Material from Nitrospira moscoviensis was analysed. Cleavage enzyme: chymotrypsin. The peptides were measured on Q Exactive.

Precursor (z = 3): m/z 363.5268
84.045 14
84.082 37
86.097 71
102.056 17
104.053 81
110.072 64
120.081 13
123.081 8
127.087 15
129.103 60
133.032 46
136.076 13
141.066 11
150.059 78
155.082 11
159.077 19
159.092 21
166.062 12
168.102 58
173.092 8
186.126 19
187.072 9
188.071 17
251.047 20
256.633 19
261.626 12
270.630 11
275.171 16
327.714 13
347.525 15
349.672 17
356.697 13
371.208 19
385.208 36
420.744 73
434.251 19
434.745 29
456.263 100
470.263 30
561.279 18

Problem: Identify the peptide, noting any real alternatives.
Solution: GENRVRGVAM [near certain, 99%]

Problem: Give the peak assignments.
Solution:
M immonium 104.05
y1+ 150.06
b7++ 385.21
b9++ 470.26
b8++ 434.75
a2+ 159.08
E immonium 102.06
E-H2O immonium 84.05
b6++ 356.70
b2+ 187.07

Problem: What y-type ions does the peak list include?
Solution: y1.